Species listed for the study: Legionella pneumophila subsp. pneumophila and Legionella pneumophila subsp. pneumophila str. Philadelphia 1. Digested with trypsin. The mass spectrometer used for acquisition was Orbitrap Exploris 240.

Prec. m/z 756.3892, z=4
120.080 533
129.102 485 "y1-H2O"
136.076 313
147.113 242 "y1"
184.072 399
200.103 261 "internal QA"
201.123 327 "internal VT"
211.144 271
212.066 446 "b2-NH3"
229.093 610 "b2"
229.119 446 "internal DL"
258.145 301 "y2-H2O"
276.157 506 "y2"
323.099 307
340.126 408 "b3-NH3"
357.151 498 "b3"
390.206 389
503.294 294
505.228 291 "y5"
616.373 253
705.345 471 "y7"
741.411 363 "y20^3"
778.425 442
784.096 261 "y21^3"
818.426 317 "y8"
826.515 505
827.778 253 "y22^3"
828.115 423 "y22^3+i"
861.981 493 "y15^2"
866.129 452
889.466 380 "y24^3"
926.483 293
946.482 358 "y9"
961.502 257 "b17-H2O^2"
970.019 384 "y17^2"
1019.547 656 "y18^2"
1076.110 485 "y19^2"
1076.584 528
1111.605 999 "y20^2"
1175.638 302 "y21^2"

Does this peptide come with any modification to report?
None.

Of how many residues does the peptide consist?
27 amino acid residues.

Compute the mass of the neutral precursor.
3021.528 Da, the result of (m/z minus 1.00728) times 4.

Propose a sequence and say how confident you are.
NNQANMQALVTDLREKIHQISLGGDEK [very strong]

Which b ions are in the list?
b2 and b3.

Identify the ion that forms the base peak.
The signal at m/z 1111.605 corresponds to y20^2, namely the last 20 residues (ALVTDLREKIHQISLGGDEK), charge 2+.

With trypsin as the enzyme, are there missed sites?
2: after R14 and K16.

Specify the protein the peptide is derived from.
Propionyl CoA carboxylase beta subunit (lpg1827, Q5ZUH1, Legionella pneumophila), residues 17 to 43.